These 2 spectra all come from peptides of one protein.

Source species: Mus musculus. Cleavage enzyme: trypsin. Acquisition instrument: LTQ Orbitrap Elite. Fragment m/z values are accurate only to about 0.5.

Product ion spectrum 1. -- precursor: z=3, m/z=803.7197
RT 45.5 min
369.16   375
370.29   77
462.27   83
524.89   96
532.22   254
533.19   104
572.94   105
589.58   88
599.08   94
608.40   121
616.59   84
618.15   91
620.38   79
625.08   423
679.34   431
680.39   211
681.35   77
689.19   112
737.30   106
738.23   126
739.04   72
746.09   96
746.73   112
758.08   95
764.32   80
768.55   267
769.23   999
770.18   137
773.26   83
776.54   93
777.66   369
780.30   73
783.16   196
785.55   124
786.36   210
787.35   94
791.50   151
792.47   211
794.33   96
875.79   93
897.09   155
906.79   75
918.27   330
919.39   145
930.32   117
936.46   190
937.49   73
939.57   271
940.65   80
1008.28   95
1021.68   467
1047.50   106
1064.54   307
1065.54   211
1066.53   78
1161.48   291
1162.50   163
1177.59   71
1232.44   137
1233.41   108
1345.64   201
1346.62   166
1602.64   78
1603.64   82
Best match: SSSRAEANDQDAIQEKFYPPR (firm, 99%)
Fragment assignments: 369.16 y3 | 370.29 y3 13C | 532.22 y4 | 533.19 y4 13C | 589.58 y9^2 | 616.59 b12^2 or y10-NH3^2 | 618.15 b6 | 625.08 y10^2 | 679.34 y5 | 680.39 y5 13C | 689.19 b7 | 737.30 b14^2 or y12-H2O^2 | 746.73 y12^2 | 786.36 b8-NH3 | 787.35 b8-NH3 13C | 918.27 b9 | 936.46 y7 | 937.49 y7 13C | 939.57 b17^2 | 1047.50 y8-NH3 | 1064.54 y8 | 1065.54 y8 13C | 1161.48 b11 or y20^2 | 1177.59 y9 | 1232.44 b12 | 1233.41 b12 13C | 1345.64 b13 or y11-H2O | 1602.64 b15 | 1603.64 b15 13C

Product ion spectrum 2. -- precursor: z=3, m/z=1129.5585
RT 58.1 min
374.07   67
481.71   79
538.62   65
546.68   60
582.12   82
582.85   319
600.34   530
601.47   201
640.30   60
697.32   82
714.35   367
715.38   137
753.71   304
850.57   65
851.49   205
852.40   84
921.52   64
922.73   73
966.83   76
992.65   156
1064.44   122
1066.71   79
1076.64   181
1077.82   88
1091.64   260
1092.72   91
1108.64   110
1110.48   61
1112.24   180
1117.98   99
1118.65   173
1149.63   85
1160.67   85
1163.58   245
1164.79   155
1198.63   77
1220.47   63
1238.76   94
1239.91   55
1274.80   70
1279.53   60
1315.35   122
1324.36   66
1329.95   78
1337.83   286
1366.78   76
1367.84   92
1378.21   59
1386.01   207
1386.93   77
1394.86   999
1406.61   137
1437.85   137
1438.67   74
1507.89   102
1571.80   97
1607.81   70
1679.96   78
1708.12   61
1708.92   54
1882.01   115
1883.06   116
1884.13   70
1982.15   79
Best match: RLLGPQNAAAVFQAQNSDVQDSPQHNPEQAR (firm, 99%)
Fragment assignments: 600.34 y5 | 601.47 y5 13C | 697.32 y6-NH3 | 714.35 y6 | 715.38 y6 13C | 753.71 y13^2 | 850.57 b8 | 851.49 y7 | 852.40 y7 13C | 921.52 b9 | 992.65 b10 | 1076.64 y9 | 1077.82 y9 13C | 1091.64 b11 | 1092.72 b11 13C | 1163.58 y10 | 1238.76 b12 | 1239.91 b12 13C | 1366.78 b13 | 1406.61 y12 | 1437.85 b14 | 1438.67 b14 13C | 1679.96 b16 | 1882.01 b18 | 1883.06 b18 13C

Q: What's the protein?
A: Myotilin (Myot, Q9JIF9).

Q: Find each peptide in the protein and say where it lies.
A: RLLGPQNAAAVFQAQNSDVQDSPQHNPEQAR (187-217), SSSRAEANDQDAIQEKFYPPR (229-249).

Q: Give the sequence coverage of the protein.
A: 52 of 496 residues; coverage 10%.